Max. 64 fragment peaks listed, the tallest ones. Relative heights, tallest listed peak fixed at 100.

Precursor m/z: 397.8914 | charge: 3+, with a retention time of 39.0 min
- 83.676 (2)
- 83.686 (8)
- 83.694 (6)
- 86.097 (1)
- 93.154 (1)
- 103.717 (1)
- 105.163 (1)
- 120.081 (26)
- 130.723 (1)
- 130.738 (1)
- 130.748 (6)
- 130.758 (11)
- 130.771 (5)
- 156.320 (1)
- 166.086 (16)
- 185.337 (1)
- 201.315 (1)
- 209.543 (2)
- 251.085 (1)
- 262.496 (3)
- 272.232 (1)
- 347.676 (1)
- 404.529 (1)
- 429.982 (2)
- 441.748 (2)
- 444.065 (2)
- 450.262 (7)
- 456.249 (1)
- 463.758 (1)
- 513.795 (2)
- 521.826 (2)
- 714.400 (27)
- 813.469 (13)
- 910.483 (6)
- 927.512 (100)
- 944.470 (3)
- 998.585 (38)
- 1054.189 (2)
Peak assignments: 166.09 -> y1 | 714.40 -> b6 | 813.47 -> b7 | 927.51 -> b8 | 513.80 -> b9^2+ | 910.48 -> b8-NH3 | 120.08 -> imm(F)
Peptide matches:
- RRKGTDVNVF	fairly confident
Modified residues: none; Chemical formula: C51H86N18O15; Calculated mass: 1190.6520 Da; Source protein: Annexin A1 (ANXA1, P04083); Position in protein: 212-221; Precursor neutral mass: 1190.652 Da

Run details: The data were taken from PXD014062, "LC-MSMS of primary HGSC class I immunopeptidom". The biological material was derived from Homo sapiens. Tumor homogenized in CHAPS lysis buffer; MHC class I peptides immunoprecipitated with W6/32 antibody beads, dried; nano-LC C18 56-min gradient on Q Exactive HF, data-dependent top-20 MS/MS. Conditions of this sample: material: ovarian tumor tissue; clinical group: high-grade serous ovarian carcinoma; extract: MHC class I immunoprecipitated peptides (W6/32). Proteolytic digestion was not part of the sample preparation. Which instrument? Q Exactive HF.